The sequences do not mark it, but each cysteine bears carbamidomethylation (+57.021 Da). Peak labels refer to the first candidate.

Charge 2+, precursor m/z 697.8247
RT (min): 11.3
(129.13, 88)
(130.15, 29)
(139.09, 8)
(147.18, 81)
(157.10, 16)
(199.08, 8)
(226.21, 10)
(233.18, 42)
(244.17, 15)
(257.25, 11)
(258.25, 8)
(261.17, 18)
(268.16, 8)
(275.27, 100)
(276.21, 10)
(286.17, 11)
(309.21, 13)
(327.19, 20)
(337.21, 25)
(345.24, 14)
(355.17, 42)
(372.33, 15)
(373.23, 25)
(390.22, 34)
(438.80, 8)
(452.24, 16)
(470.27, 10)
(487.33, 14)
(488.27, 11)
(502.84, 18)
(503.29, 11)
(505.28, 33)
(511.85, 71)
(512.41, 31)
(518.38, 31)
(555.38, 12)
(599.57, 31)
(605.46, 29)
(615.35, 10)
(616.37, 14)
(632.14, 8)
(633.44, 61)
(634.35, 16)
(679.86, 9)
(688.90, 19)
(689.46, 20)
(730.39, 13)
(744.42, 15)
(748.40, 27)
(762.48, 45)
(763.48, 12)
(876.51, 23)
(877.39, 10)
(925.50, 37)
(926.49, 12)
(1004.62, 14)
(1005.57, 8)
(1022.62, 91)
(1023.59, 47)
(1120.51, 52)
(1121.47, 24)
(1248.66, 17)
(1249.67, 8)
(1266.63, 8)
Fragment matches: 129.13 y1-H2O | 147.18 y1 | 199.08 b2 | 257.25 y2-H2O | 268.16 b3-H2O | 275.27 y2 | 286.17 b3 | 345.24 a4 | 355.17 b4-H2O | 372.33 y3-H2O | 373.23 b4 | 390.22 y3 | 452.24 b5-H2O | 470.27 b5 | 511.85 y8²⁺ | 518.38 y4 | 555.38 y9²⁺ | 615.35 b6-H2O | 616.37 y5-NH3 or b6-NH3 | 633.44 y5 | 634.35 y5 M+1 | 688.90 parent-H2O²⁺ | 744.42 y6-H2O or b7-H2O | 762.48 y6 | 763.48 y6 M+1 | 877.39 b8 | 925.50 y7 | 926.49 y7 M+1 | 1004.62 y8-H2O | 1022.62 y8 | 1023.59 y8 M+1 | 1120.51 b10 | 1121.47 b10 M+1 | 1248.66 b11 | 1249.67 b11 M+1 | 1266.63 y11-NH3
Possible peptides:
  (pyro)-QSSSPYEDKDKK (very strong)
Molecular formula: C59H91N15O24
Calculated mass: 1393.6361 Da
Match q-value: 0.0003
Precursor neutral mass: 1393.635 Da

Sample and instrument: Taxon: Mus musculus. Recorded for this sample: strain: embryonic stem cells; material: nuclear extract; genotype: FLAG-BMAL1 expressing; treatment: anti-FLAG immunoprecipitation; extract: anti-FLAG pull-down, on-bead tryptic digest. The proteins underwent trypsin digestion. MS2 spectra: HCD, acquired on LTQ Orbitrap. The fragment scans are low resolution (about ±0.5 m/z).